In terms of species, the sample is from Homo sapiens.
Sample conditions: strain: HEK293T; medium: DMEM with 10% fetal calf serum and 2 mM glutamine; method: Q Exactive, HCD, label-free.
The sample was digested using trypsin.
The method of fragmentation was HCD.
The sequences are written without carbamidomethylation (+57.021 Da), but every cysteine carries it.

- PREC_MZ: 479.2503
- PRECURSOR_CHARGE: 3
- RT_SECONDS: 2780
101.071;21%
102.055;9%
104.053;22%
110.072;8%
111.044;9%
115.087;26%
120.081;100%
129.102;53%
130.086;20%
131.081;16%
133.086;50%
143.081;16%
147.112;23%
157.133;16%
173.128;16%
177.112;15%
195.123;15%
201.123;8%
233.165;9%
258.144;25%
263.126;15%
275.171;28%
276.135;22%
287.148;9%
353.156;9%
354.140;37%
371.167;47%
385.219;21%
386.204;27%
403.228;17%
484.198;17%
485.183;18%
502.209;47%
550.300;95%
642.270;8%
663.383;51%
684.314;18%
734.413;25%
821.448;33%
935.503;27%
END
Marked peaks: y1 +K at 147.112 | y2 +Q at 275.171 | y3 +Q at 403.228 | y4 +F at 550.300 | y5 +L at 663.383 | y6 +A at 734.413 | y7 +S at 821.448 | b3 +QNQ at 371.167 | b4 +M at 502.209 | y1-H2O at 129.102 | y1-NH3 at 130.086 | y2-NH3 at 258.144 | y3-H2O at 385.219 | y3-NH3 at 386.204 | b3-H2O at 353.156 | b3-NH3 at 354.140 | b4-H2O at 484.198 | b4-NH3 at 485.183 | b6-H2O at 684.314 | a1 at 101.071 | LS-CO internal at 173.128 | LS internal at 201.123 | FQ internal at 276.135 | immonium M at 104.053 | immonium F at 120.081
Best match: QNQMLSALFQQK
Assignment confidence: 99%
PTMs: none | Mass error: +0.1 ppm | Precursor neutral mass: 1434.729 Da